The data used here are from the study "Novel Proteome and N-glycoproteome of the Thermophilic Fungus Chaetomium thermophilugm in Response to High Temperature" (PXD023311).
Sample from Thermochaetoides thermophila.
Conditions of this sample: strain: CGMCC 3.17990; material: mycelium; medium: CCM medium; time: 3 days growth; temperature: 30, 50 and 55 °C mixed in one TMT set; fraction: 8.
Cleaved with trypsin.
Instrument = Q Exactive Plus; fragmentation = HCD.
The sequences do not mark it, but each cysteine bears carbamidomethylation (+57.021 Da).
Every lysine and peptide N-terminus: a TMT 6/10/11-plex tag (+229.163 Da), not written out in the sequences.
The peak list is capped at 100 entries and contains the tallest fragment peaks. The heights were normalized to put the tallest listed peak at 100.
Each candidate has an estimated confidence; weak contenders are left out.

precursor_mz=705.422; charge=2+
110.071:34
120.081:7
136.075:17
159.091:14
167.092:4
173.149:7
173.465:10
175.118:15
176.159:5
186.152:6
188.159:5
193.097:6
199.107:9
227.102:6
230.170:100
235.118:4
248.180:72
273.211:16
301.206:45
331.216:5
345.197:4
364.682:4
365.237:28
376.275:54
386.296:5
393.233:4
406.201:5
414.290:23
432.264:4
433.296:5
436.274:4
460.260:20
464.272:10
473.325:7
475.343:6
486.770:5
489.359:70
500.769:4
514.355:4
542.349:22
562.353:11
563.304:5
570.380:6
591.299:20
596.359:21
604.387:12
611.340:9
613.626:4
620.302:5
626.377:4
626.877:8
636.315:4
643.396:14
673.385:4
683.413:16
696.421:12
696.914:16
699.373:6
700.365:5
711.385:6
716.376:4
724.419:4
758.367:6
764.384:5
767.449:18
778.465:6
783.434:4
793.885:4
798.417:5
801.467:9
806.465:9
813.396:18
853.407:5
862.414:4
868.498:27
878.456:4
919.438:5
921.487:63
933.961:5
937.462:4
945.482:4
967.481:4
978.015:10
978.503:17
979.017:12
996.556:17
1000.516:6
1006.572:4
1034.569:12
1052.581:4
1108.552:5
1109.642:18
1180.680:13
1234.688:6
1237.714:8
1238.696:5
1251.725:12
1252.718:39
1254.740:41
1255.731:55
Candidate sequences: {"ALQTYDLK": "99%"}
Formula: C59[13C]8H110N12[15N]2O18 | Calculated mass: 1408.8332 Da | Share of listed intensity explained: 43% | Precursor neutral mass: 1408.829 Da | Order not fixed by the main ion series: none
Explained peaks:
Y immonium: 136.075
tag ion: 230.170
a1: 273.211
b1: 301.206
y1: 376.275
a2: 386.296
b2: 414.290
y2: 489.359
a3: 514.355
b3: 542.349
y3: 604.387
b4-NH3: 626.377
b4: 643.396
precursor-H2O++: 696.421
precursor-NH3++: 696.914
y4: 767.449
a5: 778.465
b5: 806.465
y5: 868.498
b6: 921.487
y6: 996.556
a7: 1006.572
b7: 1034.569
y7: 1109.642